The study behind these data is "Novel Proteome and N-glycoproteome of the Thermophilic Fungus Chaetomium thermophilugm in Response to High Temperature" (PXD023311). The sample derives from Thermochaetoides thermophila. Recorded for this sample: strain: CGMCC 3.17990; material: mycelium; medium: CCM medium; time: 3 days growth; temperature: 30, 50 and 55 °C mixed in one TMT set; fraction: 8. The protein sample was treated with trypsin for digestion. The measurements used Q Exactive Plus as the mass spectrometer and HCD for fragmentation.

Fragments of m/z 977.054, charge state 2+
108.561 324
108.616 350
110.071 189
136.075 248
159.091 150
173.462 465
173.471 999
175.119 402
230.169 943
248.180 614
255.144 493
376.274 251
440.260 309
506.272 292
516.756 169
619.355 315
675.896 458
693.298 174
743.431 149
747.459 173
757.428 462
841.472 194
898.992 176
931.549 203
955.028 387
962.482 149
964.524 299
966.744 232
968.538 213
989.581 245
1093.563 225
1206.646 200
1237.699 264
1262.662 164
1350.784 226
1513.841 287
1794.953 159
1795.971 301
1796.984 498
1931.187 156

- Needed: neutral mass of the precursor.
  The expression (m/z − 1.00728) × 2 evaluates to 1952.093 Da.

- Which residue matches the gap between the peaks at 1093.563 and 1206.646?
  The gap is 113.083, which matches leucine or isoleucine (L/I), residue mass 113.084.

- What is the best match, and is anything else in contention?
  1. (+229.16)-C(+57.02)K(+229.16)LEFTIYPAPR	confident, 99%

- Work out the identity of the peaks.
  y1 175.119; y4 440.260; y8 964.524; y9 1093.563; y10 1206.646; b2 747.459; b4 989.581; b6 1237.699; b6^2+ 619.355; b7 1350.784; b7^2+ 675.896; b8 1513.841; b8^2+ 757.428; b10^2+ 841.472; y2-NH3 255.144; parent-NH3^2+ 968.538; Imm-Y 136.075; whole tag 230.169

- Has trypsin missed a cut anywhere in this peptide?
  n = 1; after K2.

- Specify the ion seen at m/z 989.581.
  m/z 989.581 corresponds to b4, i.e. the first 4 residues (CKLE), charge 1+.

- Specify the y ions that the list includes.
  y1, y4, y8, y9 and y10.

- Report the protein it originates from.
  Tubulin alpha chain (CTHT_0073290, G0SHT4, Chaetomium thermophilum), residues 166 to 177.